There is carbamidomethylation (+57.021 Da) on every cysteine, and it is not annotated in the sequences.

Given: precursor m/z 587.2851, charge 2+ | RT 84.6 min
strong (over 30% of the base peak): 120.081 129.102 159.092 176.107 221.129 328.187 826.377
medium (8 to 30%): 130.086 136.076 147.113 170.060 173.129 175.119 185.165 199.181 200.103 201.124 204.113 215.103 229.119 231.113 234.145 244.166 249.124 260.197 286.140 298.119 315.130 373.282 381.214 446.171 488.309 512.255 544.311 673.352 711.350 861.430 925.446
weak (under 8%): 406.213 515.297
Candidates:
  FTVDAQMFSK 99%
PTMs: none; Chemical formula: C53H80N12O16S; Theoretical neutral mass: 1172.5536 Da; Share of listed intensity explained: 60%; Cleavages seen: 7 of 9; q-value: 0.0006; Protein: 4-phosphoerythronate dehydrogenase (pdxB, D5RE86); Residues: 135-144; Residues the ladder does not order: F1-T2, A5-Q6
Identified fragments:
- F immonium, 120.081
- y1-H2O, 129.102
- y1-NH3, 130.086
- y1, 147.113
- internal TV-CO, 173.129
- internal AQ, 200.103
- internal TV, 201.124
- internal VD, 215.103
- a2, 221.129
- b2-H2O, 231.113
- y2, 234.145
- b2, 249.124
- internal VDA, 286.140
- internal DAQ, 315.130
- y3, 381.214
- internal DAQM, 446.171
- y4, 512.255
- y6, 711.350
- y7, 826.377
- y8, 925.446

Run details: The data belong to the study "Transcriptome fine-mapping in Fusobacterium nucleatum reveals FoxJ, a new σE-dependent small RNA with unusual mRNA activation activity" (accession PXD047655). Organism of origin: Fusobacterium nucleatum subsp. nucleatum ATCC 23726. Sample details: strain: ATCC 23726; material: cells; genome: NZ_CP028109.1. Protein cleavage by trypsin. Acquired on Orbitrap Fusion with HCD.